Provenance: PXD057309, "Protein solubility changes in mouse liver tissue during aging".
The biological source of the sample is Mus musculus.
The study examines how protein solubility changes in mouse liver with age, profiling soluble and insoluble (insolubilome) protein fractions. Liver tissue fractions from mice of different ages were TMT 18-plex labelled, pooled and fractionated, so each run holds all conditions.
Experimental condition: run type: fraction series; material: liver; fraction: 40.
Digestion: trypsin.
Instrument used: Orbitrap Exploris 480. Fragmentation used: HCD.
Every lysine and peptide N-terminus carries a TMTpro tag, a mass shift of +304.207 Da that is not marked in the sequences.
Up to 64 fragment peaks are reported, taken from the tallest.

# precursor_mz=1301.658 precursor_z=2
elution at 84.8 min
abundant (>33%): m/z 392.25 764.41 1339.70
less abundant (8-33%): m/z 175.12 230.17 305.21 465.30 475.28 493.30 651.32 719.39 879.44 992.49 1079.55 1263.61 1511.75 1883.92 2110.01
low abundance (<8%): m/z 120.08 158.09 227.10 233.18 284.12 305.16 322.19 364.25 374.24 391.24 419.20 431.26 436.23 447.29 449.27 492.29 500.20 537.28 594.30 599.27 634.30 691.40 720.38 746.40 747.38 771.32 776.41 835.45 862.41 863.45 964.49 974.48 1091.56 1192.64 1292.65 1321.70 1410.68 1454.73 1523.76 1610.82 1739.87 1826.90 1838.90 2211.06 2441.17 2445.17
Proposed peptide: STPEGSEVGDFLSLDLGGTNFR [0.99]
PTMs: only the fixed ones | Formula: C107[13C]7H177N27[15N]2O40 | Share of listed intensity explained: 91% | Backbone bonds with an ion: 19 of 21 | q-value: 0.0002 | Protein's organism: Mus musculus | Measured neutral mass: 2601.301 Da
Peak labels:
764.41 → y7
1339.70 → y12
392.25 → b1
493.30 → b2
1079.55 → y10
719.39 → b4
651.32 → y6
1511.75 → y14
465.30 → a2
2110.01 → y20
992.49 → b7
879.44 → y8
1263.61 → b10
175.12 → y1
475.28 → b2-H2O
1883.92 → y18
305.21 → cleaved tag
1610.82 → y15
1091.56 → b8
1192.64 → y11
364.25 → a1
419.20 → y3-NH3
863.45 → b6
594.30 → y5
776.41 → b5
322.19 → y2
1292.65 → prec-H2O²⁺
747.38 → y7-NH3
691.40 → a4
436.23 → y3
1454.73 → y13
964.49 → a7
158.09 → y1-NH3
862.41 → y8-NH3
1410.68 → b11
120.08 → imm. F
305.16 → y2-NH3
537.28 → y4
500.20 → internal PEGSE
1838.90 → b15
746.40 → y7-H2O
634.30 → y6-NH3
1739.87 → y16
1523.76 → b12
835.45 → a6
1826.90 → y17
2211.06 → y21
974.48 → b7-H2O
227.10 → internal PE
284.12 → internal PEG
599.27 → internal PEGSEV
1321.70 → y12-H2O